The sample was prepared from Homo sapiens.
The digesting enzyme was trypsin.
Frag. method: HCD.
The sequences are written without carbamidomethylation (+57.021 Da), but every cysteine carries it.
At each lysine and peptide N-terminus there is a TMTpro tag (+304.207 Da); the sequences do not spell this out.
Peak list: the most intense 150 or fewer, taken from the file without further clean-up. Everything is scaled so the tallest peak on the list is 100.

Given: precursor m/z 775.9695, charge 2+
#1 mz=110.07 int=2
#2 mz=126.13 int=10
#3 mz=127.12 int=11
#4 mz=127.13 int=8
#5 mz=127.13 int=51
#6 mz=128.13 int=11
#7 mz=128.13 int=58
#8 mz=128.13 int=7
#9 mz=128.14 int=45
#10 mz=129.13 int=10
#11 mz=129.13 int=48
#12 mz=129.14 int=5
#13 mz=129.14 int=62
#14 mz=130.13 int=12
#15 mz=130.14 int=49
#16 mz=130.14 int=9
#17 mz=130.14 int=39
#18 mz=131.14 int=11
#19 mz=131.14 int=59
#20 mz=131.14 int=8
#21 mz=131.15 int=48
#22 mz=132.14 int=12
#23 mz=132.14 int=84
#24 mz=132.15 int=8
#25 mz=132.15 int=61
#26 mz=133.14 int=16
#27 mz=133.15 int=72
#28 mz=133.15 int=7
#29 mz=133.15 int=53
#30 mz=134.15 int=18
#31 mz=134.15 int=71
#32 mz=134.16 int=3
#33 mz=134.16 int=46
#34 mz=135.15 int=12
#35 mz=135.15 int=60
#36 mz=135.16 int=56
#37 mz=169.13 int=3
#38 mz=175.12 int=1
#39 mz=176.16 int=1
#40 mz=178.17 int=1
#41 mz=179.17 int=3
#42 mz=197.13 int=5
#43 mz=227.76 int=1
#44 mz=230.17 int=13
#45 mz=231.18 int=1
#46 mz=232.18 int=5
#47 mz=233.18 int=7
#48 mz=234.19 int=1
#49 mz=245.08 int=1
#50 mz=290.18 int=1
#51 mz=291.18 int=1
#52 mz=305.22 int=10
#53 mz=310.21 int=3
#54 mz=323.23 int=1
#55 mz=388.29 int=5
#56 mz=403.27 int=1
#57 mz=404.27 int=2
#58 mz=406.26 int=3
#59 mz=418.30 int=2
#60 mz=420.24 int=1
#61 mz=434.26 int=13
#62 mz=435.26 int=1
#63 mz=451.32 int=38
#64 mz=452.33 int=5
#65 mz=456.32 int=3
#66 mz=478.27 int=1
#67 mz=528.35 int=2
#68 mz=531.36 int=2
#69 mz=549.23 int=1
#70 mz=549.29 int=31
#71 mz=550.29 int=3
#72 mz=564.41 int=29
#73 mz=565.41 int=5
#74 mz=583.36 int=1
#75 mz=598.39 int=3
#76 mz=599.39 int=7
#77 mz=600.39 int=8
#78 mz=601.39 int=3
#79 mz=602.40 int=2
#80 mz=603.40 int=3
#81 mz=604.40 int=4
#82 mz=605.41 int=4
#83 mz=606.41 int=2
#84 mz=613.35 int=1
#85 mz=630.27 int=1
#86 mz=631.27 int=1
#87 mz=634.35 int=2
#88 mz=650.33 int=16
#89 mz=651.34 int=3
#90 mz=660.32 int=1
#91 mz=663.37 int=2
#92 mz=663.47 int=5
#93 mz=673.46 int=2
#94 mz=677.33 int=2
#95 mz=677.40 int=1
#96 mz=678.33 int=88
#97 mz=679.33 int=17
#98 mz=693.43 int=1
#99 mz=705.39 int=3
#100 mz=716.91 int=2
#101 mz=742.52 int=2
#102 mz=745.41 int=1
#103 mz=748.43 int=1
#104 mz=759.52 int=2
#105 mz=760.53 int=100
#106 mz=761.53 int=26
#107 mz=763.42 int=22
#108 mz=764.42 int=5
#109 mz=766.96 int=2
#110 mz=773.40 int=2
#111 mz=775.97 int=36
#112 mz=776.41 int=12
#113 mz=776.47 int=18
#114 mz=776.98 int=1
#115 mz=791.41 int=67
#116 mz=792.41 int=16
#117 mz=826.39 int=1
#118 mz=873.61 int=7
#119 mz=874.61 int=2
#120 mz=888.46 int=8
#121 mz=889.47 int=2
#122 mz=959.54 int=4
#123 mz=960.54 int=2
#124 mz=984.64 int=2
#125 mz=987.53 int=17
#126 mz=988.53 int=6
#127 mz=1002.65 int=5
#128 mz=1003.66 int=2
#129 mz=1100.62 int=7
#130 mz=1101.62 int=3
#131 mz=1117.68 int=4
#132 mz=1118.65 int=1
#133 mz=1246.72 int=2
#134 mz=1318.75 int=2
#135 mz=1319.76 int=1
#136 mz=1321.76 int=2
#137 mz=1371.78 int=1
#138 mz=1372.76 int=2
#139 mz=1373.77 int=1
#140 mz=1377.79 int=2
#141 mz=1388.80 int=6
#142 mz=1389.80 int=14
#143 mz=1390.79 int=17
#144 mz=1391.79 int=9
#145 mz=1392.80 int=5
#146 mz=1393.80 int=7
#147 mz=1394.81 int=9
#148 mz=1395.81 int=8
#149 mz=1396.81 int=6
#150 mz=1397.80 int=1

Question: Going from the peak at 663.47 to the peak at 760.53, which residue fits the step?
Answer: A residue mass of 97.05, that of proline (P), matches the observed gap of 97.06.

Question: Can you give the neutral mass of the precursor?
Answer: Using (m/z − 1.00728) × 2, the mass is 1549.924 Da.

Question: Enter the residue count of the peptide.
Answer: 8 residues in total.

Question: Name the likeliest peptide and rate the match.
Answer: EDEIPVLK [almost certain]

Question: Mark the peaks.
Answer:
reporter	126.13
reporter	127.12
reporter	127.13
reporter	127.13
reporter	128.13
reporter	128.13
reporter	128.13
reporter	128.14
reporter	129.13
reporter	129.13
reporter	129.14
reporter	129.14
reporter	130.13
reporter	130.14
reporter	130.14
reporter	130.14
reporter	131.14
reporter	131.14
reporter	131.14
reporter	131.15
reporter	132.14
reporter	132.14
reporter	132.15
reporter	132.15
reporter	133.14
reporter	133.15
reporter	133.15
reporter	133.15
reporter	134.15
reporter	134.15
reporter	134.16
reporter	134.16
reporter	135.15
reporter	135.15
reporter	135.16
internal PV-CO	169.13
internal PV	197.13
internal DE	245.08
cleaved tag	305.22
internal IPV	310.21
a1	406.26
b1	434.26
b1 M+1	435.26
y1	451.32
y1 M+1	452.33
b2	549.29
b2 M+1	550.29
y2	564.41
y2 M+1	565.41
a3	650.33
a3 M+1	651.34
b3-H2O	660.32
y3	663.47
b3	678.33
b3 M+1	679.33
y4-H2O	742.52
y4	760.53
y4 M+1	761.53
a4	763.42
a4 M+1	764.42
precursor-H2O(2+)	766.96
b4-H2O	773.40
precursor(2+)	775.97
precursor(2+) M+1	776.47
precursor(2+) M+2	776.98
b4	791.41
b4 M+1	792.41
y5	873.61
y5 M+1	874.61
b5	888.46
b5 M+1	889.47
a6	959.54
a6 M+1	960.54
y6-H2O	984.64
b6	987.53
b6 M+1	988.53
y6	1002.65
y6 M+1	1003.66
b7	1100.62
b7 M+1	1101.62
y7	1117.68

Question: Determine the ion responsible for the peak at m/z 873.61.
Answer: Peak m/z 873.61 -> y5: the last 5 residues (IPVLK), charge 1+.

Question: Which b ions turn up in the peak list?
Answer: b1, b2, b3, b4, b5, b6 and b7.

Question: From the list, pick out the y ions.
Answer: y1, y2, y3, y4, y5, y6 and y7.

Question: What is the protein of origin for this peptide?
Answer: Eukaryotic translation initiation factor 5B (EIF5B, O60841), residues 953 to 960.